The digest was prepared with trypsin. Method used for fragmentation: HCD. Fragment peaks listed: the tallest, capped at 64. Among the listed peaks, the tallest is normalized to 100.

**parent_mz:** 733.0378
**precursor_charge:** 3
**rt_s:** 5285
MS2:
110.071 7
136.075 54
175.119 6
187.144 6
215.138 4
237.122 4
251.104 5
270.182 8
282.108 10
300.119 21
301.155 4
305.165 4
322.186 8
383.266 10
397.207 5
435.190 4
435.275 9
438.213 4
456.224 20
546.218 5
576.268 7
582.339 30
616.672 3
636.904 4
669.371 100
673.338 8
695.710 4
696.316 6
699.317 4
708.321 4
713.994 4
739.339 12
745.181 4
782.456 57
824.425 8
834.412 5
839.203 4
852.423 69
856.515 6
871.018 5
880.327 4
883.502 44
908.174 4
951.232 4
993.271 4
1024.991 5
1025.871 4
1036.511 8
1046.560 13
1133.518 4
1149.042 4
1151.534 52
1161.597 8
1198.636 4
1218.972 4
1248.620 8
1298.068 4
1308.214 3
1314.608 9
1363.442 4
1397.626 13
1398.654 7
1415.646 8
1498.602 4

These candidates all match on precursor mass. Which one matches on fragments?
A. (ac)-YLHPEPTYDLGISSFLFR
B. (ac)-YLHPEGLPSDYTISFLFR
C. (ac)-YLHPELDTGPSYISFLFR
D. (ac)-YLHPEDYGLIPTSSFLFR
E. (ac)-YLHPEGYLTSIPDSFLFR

B fits best. Count the b and y ions that match: 6 for A, 20 for B, 9 for C, 6 for D and 7 for E.

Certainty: 0.99
Fragment annotation: 110.071 [immonium H] | 136.075 [immonium Y] | 175.119 [y1] | 187.144 [internal TI-28] | 215.138 [internal TI] | 282.108 [internal PSD-18] | 300.119 [internal PSD] | 301.155 [b2-18] | 305.165 [y2-17] | 322.186 [y2] | 397.207 [internal PEGL] | 435.275 [y3] | 438.213 [b3-18] | 456.224 [b3] | 576.268 [b10^2] | 582.339 [y4] | 669.371 [y5] | 673.338 [y11^2] | 699.317 [b12-18^2] | 708.321 [b12^2] | 739.339 [b6] | 782.456 [y6] | 824.425 [a7] | 834.412 [b7-18] | 852.423 [b7] | 883.502 [y7] | 1036.511 [b9] | 1046.560 [y8] | 1133.518 [b10-18] | 1151.534 [b10] | 1161.597 [y9] | 1248.620 [y10] | 1314.608 [b11] | 1397.626 [b12-18] | 1415.646 [b12]